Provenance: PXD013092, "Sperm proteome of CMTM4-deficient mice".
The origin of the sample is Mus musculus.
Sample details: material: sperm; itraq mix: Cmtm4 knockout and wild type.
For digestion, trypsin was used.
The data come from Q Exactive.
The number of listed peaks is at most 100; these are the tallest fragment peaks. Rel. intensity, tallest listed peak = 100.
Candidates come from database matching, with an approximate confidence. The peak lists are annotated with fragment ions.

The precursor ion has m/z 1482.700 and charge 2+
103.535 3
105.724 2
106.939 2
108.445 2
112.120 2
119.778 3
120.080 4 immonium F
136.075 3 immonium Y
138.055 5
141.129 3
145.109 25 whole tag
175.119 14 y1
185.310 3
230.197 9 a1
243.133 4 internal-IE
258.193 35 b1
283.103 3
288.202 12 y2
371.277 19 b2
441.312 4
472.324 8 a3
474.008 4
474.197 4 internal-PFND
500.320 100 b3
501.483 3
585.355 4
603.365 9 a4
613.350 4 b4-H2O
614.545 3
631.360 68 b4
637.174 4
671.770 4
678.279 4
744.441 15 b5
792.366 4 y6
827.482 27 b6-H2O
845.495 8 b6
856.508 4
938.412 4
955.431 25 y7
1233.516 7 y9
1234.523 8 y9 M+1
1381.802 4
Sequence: (+144.10)-IIEMITIGDQPFNDYDYC(+57.02)NTELR [almost certain, 99%]
Mods: an iTRAQ 4-plex tag on the N-terminus and carbamidomethylation on C18
Monoisotopic mass: 2963.3803 Da
Intensity explained: 86%
Cleavages seen: 11 of 22
From protein: Inactive ribonuclease-like protein 9 (Rnase9, P60154)
Location: 61-83
Taxon: Mus musculus